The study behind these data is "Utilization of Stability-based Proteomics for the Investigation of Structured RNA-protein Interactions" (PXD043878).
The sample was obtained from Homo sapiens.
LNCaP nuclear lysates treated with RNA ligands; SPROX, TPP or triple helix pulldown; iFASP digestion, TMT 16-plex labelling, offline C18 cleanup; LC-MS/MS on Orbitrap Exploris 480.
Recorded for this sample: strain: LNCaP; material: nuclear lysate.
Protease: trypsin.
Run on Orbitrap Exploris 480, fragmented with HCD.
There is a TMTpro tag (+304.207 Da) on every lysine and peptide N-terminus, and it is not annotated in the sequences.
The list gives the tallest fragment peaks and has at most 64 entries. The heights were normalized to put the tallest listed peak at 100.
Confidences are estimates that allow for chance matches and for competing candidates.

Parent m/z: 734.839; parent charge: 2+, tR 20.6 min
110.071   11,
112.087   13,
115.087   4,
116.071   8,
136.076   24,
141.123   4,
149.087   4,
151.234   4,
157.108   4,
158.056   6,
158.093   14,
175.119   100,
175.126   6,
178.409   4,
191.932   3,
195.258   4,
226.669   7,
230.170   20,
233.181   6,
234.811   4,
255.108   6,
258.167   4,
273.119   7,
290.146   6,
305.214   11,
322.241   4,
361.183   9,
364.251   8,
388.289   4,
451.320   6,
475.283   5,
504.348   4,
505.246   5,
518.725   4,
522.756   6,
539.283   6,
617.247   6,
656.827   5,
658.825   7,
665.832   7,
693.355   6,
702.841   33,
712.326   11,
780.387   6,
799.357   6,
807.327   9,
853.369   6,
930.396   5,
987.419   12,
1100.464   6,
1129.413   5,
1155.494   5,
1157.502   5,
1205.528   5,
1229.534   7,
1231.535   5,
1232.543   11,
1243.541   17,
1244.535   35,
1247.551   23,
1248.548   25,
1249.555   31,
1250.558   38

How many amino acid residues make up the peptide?
Residues: 10.

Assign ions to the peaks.
m/z 175.119: y1+
m/z 290.146: y2+
m/z 361.183: y3+
m/z 712.326: y6+
m/z 799.357: y7+
m/z 930.396: y8+
m/z 539.283: b2+
m/z 157.108: y1-H2O+
m/z 158.093: y1-NH3+
m/z 273.119: y2-NH3+
m/z 475.283: b2-CH4SO+
m/z 693.355: b4-CH4SO+
m/z 780.387: b5-CH4SO+
m/z 364.251: a1+
m/z 702.841: parent-CH4SO++
m/z 112.087: R-NH3 immonium
m/z 136.076: Y immonium
m/z 305.214: intact tag

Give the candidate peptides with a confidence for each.
SM[Oxidation]MSSYTADR
Confidence in the match: very high

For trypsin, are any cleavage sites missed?
Zero missed sites.